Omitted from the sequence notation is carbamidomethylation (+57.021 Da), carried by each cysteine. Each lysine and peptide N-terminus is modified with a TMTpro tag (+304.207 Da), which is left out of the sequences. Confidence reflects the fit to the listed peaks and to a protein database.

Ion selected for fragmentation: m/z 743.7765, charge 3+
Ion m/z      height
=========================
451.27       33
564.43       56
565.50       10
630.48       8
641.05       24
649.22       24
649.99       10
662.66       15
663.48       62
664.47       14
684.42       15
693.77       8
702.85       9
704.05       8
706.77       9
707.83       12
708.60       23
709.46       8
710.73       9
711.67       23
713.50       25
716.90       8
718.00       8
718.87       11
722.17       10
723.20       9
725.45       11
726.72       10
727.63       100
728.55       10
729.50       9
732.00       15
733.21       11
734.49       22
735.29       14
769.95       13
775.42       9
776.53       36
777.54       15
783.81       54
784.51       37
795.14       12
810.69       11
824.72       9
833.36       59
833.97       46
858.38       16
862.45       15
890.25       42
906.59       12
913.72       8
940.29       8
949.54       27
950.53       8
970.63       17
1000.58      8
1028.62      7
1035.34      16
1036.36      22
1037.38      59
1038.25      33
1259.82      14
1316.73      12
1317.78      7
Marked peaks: 451.27: y1 +K, 564.43: y2 +L, 663.48: y3 +V, 776.53: y4 +L, 913.72: y5 +H, 970.63: y6 +G, 641.05: y9 2+ +PNV, 684.42: y10 2+ +S, 906.59: y15 2+, 862.45: b6, 949.54: b7 +S, 1259.82: b10 +PNV, 630.48: b10 2+, 1316.73: b11 +G, 727.63: b12 2+ +H, 783.81: b13 2+ +L, 833.36: b14 2+ +V, 890.25: b15 2+ +L, 1028.62: b8-H2O, 565.50: y2 13C, 664.47: y3 13C, 950.53: b7 13C, 1317.78: b11 13C
Putative peptide: LGNSSVSPNVGHLVLK (prob. 0.99)
PTMs: only the fixed ones; Molecular formula: C87[13C]14H171N23[15N]4O28; Calculated monoisotopic mass: 2228.3138 Da; Precursor error: -2.7 ppm; Explained intensity: 50%; Bonds covered: 9 of 15

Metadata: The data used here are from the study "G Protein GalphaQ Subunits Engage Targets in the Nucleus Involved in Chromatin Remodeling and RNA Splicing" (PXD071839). The sample was taken from Homo sapiens. Sample details: strain: HEK293A; material: cells; extract: streptavidin pulldown of biotinylated proteins; multiplexed conditions: Galphaq(Q209L)-TurboID, Galphaq(wild type)-TurboID, TurboID-CaaX control. Protease for the digest: trypsin. Data were collected with CID fragmentation on Orbitrap Fusion. Expect fragment mass errors of up to 0.5 m/z.